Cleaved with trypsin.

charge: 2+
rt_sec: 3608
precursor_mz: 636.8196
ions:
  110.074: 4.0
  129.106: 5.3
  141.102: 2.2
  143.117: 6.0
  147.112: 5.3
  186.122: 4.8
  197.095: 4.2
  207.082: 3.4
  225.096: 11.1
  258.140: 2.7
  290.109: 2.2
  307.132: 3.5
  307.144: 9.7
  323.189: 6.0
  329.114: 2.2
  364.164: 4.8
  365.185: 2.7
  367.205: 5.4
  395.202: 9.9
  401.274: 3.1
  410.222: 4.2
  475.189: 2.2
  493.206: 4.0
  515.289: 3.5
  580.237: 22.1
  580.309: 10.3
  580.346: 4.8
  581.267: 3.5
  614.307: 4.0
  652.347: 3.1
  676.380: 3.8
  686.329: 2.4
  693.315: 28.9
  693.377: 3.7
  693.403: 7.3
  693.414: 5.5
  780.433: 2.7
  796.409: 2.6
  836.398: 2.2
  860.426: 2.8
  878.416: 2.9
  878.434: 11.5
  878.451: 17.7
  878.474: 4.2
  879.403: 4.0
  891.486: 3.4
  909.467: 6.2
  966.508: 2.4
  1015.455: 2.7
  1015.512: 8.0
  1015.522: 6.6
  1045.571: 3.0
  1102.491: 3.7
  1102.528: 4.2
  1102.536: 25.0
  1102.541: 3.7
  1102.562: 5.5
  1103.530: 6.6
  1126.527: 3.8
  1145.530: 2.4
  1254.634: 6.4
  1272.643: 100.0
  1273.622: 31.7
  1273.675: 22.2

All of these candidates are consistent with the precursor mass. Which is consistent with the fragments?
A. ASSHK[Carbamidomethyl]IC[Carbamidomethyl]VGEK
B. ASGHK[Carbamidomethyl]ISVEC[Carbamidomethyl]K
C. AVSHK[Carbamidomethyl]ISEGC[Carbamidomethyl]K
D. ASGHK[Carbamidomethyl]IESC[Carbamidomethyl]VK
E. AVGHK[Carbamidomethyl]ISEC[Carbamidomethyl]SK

Answer: C
b and y ions matched in the spectrum: 2 for A, 4 for B, 17 for C, 2 for D and 3 for E.

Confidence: 0.90
Labelled peaks:
- H immonium, 110.074
- a(2), 143.117
- y(1), 147.112
- b(3), 258.140
- y(2), 307.144
- y(3), 364.164
- a(4), 367.205
- b(4), 395.202
- y(4)-H2O, 475.189
- y(4), 493.206
- y(5), 580.237
- b(5), 580.309
- b(6)-NH3, 676.380
- y(6), 693.315
- b(6), 693.403
- b(7), 780.433
- y(7)-H2O, 860.426
- y(7), 878.434
- b(8), 909.467
- b(9), 966.508
- y(8), 1015.512
- y(9), 1102.528
- b(10), 1126.527